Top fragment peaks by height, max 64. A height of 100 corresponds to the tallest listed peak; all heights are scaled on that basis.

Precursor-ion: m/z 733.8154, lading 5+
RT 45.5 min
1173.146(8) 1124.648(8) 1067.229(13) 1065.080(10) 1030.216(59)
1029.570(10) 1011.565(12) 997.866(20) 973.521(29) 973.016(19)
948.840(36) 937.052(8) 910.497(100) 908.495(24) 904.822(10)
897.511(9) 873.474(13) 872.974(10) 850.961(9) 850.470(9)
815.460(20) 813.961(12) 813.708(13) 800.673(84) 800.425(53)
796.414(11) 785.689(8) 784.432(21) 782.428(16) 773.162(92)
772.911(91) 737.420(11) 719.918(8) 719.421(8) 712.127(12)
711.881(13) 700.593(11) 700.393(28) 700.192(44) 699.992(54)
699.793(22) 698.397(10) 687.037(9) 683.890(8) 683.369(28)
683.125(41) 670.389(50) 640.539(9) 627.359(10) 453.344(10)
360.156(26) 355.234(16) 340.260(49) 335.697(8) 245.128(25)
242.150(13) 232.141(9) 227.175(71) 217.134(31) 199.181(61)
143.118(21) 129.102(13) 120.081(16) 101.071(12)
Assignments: 737.420 y13++; 815.460 y15++; 872.974 y16++; 908.495 y17++; 973.016 y18++; 1029.570 y19++; 1065.080 y20++; 699.793 y32^5; 1011.565 b9; 1124.648 b10; 143.118 a2; 101.071 imm. Q; 120.081 imm. F; 699.992 y32^5 isotope; 700.192 y32^5 2nd isotope; 700.393 y32^5 3rd isotope; 873.474 y16++ isotope; 973.521 y18++ isotope
Candidates, best first:
#1 GIPFIVNNRIDLALALEADGVHIGQRDLPVPSVR - 90%
Modifications: none | Elemental formula: C164H270N48O47 | Mass error: +5.3 ppm | From protein: Thiamine-phosphate synthase (thiE, B2UP54) | Taxon: Akkermansia muciniphila | Observed mass: 3664.041 Da | Residues the ladder does not order: G1-I2, P3-R9, D11-L14, G20-V21, H22-R34
Probable second peptide in the scan: LILIQPFDPSTVHDIGRAINESKLNLNPLVEGR (5+), giving 227.175 b2; 232.141 y2; 340.260 b3; 453.344 b4; 670.389 y6; 784.432 y7; 897.511 y8

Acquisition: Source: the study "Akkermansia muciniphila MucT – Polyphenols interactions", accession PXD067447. Source species: Akkermansia muciniphila ATCC BAA-835. Experimental condition: strain: MucT (ATCC BAA-835); material: cells; medium: basal medium; treatment: vehicle control; time: 21 h. The digesting enzyme was trypsin. Precursors were fragmented using HCD; instrument: Orbitrap Exploris 480.